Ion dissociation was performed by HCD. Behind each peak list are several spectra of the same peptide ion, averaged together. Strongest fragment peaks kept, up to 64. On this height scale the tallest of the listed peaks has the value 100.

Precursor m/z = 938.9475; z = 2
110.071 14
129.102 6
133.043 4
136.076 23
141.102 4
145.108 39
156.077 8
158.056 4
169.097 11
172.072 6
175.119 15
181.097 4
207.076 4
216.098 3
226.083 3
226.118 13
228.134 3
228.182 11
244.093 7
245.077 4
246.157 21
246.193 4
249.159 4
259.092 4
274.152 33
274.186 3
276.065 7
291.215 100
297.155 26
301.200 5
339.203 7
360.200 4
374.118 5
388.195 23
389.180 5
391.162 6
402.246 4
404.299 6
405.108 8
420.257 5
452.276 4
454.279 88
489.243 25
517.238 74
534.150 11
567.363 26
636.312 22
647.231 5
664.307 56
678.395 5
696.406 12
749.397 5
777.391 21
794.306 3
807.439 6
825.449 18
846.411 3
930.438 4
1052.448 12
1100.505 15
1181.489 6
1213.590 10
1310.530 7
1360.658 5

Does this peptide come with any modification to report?
Yes, this peptide has an iTRAQ 4-plex tag on the N-terminus, carbamidomethylation on C6 and an iTRAQ 4-plex tag on K12.

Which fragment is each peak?
291.215 -> y1; 454.279 -> y2; 567.363 -> y3; 696.406 -> y4; 825.449 -> y5; 1100.505 -> y7; 1213.590 -> y8; 1360.658 -> y9; 274.152 -> b1; 388.195 -> b2; 517.238 -> b3; 664.307 -> b4; 777.391 -> b5; 1052.448 -> b7; 1181.489 -> b8; 1310.530 -> b9; 274.186 -> y1-NH3; 678.395 -> y4-H2O; 807.439 -> y5-H2O; 246.157 -> a1; 360.200 -> a2; 489.243 -> a3; 636.312 -> a4; 749.397 -> a5; 930.438 -> precursor-NH3++; 216.098 -> NE-CO internal; 226.083 -> NE-H2O internal; 244.093 -> NE internal; 245.077 -> DE internal; 259.092 -> EE internal; 276.065 -> C[+57.0215]D internal; 374.118 -> DEE internal; 391.162 -> NEF internal; 405.108 -> C[+57.0215]DE internal; 534.150 -> C[+57.0215]DEE internal; 133.043 -> imm. C(cam); 136.076 -> imm. Y; 145.108 -> tag ion

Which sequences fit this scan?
{"[+144.1021]-ENEFLC[+57.0215]DEEIYK[+144.1021]": "99%"}

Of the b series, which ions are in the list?
b1, b2, b3, b4, b5, b7, b8 and b9.

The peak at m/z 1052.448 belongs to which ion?
m/z 1052.448 is labelled b7, which refers to the first 7 residues (ENEFLCD), charge 1+.